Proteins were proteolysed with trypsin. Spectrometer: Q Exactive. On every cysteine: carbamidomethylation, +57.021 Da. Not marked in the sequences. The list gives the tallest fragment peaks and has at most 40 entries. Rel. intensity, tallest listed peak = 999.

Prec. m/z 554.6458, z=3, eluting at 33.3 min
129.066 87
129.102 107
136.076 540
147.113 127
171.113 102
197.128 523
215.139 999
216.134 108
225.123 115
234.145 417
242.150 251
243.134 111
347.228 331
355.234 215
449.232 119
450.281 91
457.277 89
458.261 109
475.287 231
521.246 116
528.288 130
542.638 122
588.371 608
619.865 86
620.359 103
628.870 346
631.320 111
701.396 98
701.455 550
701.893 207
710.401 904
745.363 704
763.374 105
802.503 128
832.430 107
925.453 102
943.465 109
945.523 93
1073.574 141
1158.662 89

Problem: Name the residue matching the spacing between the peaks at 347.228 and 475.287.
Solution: Between the peaks lies a gap of 128.059, matching glutamine (Q), for which the residue mass is 128.059.

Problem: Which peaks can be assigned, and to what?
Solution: 129.10 [y1-H2O], 136.08 [imm Y], 147.11 [y1], 215.14 [a2], 216.13 [y2-H2O], 225.12 [b2-H2O], 234.15 [y2], 242.15 [int(LQ)], 243.13 [b2], 347.23 [y3], 355.23 [int(ILQ)], 450.28 [y8^2+], 457.28 [y4-H2O], 458.26 [y4-NH3], 475.29 [y4], 521.25 [int(YSRN)], 588.37 [y5], 619.87 [y11-H2O^2+], 620.36 [y11-NH3^2+], 628.87 [y11^2+], 631.32 [b5-H2O], 701.40 [y12-H2O^2+], 701.46 [y6], 701.89 [y12-NH3^2+], 710.40 [y12^2+], 745.36 [b6-H2O], 763.37 [b6], 802.50 [y7], 943.47 [b8-H2O]

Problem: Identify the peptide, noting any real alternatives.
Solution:
1. EIYSRNPTILQISK - 0.99

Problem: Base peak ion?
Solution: You are looking at a2 at m/z 215.139, which corresponds to the first 2 residues (EI), charge 1+, minus CO.

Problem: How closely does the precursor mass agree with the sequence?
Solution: Theoretical m/z = 554.6455, thus error = +0.5 ppm.